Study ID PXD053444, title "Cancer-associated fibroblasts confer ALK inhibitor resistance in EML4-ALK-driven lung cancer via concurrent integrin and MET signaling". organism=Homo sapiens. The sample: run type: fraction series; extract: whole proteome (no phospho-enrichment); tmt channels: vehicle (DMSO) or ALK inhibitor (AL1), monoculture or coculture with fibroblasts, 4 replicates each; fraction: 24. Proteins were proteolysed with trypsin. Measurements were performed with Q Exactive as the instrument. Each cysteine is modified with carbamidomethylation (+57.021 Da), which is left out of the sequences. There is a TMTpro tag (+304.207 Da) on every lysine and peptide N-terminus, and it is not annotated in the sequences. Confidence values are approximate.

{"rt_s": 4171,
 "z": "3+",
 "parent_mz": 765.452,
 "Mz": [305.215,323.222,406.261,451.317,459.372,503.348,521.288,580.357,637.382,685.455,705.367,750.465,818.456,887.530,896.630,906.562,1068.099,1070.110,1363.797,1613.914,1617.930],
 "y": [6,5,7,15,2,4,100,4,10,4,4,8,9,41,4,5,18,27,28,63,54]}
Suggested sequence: TDPSILGGMIVRIGEK (99%)
Modifications: only the fixed ones
Molecular formula: C89[13C]14H178N22[15N]4O29S
Bonds covered: 10 of 15
Measured neutral mass: 2293.334 Da
Order not shown by the fragments: P3-S4, G7-V11
Fragment assignments: 305.215 cleaved tag, 406.261 b1, 451.317 y1, 521.288 b2, 580.357 y2, 637.382 y3, 705.367 b4, 750.465 y4, 818.456 b5, 887.530 y14++, 906.562 y5, 1363.797 y10